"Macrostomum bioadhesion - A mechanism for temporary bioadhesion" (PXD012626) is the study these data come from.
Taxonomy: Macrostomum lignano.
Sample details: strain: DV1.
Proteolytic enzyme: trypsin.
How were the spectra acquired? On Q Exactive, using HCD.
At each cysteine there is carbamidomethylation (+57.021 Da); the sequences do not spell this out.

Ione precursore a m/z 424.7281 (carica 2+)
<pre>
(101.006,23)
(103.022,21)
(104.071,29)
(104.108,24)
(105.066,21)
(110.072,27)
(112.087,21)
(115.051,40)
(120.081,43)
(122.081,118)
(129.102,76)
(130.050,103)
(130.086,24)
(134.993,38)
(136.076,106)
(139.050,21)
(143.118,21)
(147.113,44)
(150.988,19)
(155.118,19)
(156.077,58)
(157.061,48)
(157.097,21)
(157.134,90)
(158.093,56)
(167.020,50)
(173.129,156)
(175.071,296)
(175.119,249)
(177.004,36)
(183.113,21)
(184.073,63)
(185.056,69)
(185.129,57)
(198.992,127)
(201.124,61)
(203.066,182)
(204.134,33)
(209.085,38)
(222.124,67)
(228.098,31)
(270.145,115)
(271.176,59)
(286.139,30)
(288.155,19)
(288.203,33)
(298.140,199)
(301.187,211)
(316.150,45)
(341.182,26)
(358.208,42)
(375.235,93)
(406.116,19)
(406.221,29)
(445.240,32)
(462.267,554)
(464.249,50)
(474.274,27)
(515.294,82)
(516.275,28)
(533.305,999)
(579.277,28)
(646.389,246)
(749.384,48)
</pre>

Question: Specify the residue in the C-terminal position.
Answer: The residue is arginine (R).

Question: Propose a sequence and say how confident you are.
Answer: DSLASSLR (0.99)

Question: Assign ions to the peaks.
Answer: imm R-NH3 at 112.087, internal-LA-CO at 157.134, y1-NH3 at 158.093, internal-SL-CO at 173.129, a2 at 175.071, y1 at 175.119, internal-SL-H2O at 183.113, b2-H2O at 185.056, internal-LA at 185.129, internal-SL at 201.124, b2 at 203.066, y2-NH3 at 271.176, a3 at 288.155, y2 at 288.203, b3-H2O at 298.140, b3 at 316.150, y3-NH3 at 358.208, y3 at 375.235, y4-NH3 at 445.240, y4 at 462.267, y5-H2O at 515.294, y5-NH3 at 516.275, y5 at 533.305, y6 at 646.389

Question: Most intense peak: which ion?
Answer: m/z: 533.305 | Ion: y5 | Description: the last 5 residues (ASSLR), charge 1+

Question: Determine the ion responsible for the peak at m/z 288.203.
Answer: The m/z 288.203 peak is y2, meaning the last 2 residues (LR), charge 1+.

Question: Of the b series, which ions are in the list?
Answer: b2 and b3.

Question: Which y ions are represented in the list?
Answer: y1, y2, y3, y4, y5 and y6.